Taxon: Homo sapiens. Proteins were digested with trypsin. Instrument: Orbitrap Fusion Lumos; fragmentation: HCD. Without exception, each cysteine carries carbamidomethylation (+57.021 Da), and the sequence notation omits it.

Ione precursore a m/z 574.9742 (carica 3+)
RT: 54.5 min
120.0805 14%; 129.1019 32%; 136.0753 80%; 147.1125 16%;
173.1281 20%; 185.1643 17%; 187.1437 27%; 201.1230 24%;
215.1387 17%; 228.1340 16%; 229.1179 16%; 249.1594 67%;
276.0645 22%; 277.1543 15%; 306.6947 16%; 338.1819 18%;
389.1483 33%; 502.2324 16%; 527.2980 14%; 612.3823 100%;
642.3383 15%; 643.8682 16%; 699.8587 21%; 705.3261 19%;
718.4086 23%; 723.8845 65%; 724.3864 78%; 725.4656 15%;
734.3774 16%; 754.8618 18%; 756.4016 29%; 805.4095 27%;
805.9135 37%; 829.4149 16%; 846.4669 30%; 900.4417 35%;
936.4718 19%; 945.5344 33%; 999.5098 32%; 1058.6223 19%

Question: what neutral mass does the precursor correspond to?
Multiplying (m/z − 1.00728) by 3 gives a neutral mass of 1721.901 Da.

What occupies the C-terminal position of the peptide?
Lysine, written K.

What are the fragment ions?
147.1125	y1+ +K
718.4086	y6+
846.4669	y7+ +Q
945.5344	y8+ +V
1058.6223	y9+ +L
643.8682	y11++ +DL
723.8845	y12++ +C
805.4095	y13++ +Y
277.1543	b2+ +LY
129.1019	y1-H2O+
249.1594	a2+
389.1483	internal-CDL
502.2324	internal-CDLL
136.0753	imm. Y
724.3864	y12++ isotope
805.9135	y13++ isotope

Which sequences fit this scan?
LYCDLLVQQVDKTK, probability 99%

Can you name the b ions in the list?
b2.

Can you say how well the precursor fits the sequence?
With a calculated m/z of 574.9747, the error comes to -0.8 ppm.

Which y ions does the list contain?
y1, y6, y7, y8, y9, y11, y12 and y13.

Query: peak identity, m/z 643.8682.
Ion y11++ is the peak at m/z 643.8682: the last 11 residues (DLLVQQVDKTK), charge 2+.